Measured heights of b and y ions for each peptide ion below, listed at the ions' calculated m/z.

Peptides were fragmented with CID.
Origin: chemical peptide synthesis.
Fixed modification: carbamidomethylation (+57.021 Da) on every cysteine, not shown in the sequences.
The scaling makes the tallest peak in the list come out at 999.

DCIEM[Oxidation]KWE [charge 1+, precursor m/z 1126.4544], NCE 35
<peaks>
(389.149, 30) b3
(462.235, 110) y3
(518.192, 110) b4
(609.270, 120) y4
(665.227, 240) b5
(738.313, 60) y5
(793.322, 220) b6
(851.397, 50) y6
(979.401, 999) b7
(1011.427, 430) y7
</peaks>

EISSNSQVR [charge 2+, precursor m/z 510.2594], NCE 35
<peaks>
(175.119, 253) y1
(243.134, 104) b2
(274.187, 239) y2
(302.164, 15) y5 2+
(330.166, 15) b3
(345.680, 60) y6 2+
(389.196, 492) y7 2+
(402.246, 298) y3
(417.198, 60) b4
(445.738, 45) y8 2+
(489.278, 999) y4
(603.321, 224) y5
(618.273, 30) b6
(690.353, 104) y6
(746.332, 30) b7
(777.385, 298) y7
(845.400, 104) b8
</peaks>

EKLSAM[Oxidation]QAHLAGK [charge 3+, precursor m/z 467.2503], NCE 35
<peaks>
(436.226, 200) y8 2+
(458.261, 300) b4
(471.745, 100) y9 2+
(515.261, 799) y10 2+
(525.314, 100) y5
(571.803, 999) y11 2+
(627.319, 200) b12 2+
</peaks>

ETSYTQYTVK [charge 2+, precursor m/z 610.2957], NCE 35
<peaks>
(231.098, 266) b2
(347.229, 200) y3
(451.735, 133) y7 2+
(481.193, 200) b4
(495.251, 133) y8 2+
(510.292, 400) y4
(545.774, 599) y9 2+
(582.241, 200) b5
(638.351, 266) y5
(710.299, 200) b6
(739.398, 799) y6
(902.462, 266) y7
(989.494, 533) y8
(1073.479, 999) b9
</peaks>

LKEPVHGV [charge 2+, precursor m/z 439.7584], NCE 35
<peaks>
(175.108, 40) y2
(242.186, 480) b2
(312.167, 190) y3
(352.708, 340) b6 2+
(371.229, 420) b3
(381.219, 120) b7 2+
(383.216, 390) y7 2+
(411.235, 30) y4
(508.288, 649) y5
(567.350, 70) b5
(637.330, 999) y6
(704.409, 80) b6
(765.425, 40) y7
</peaks>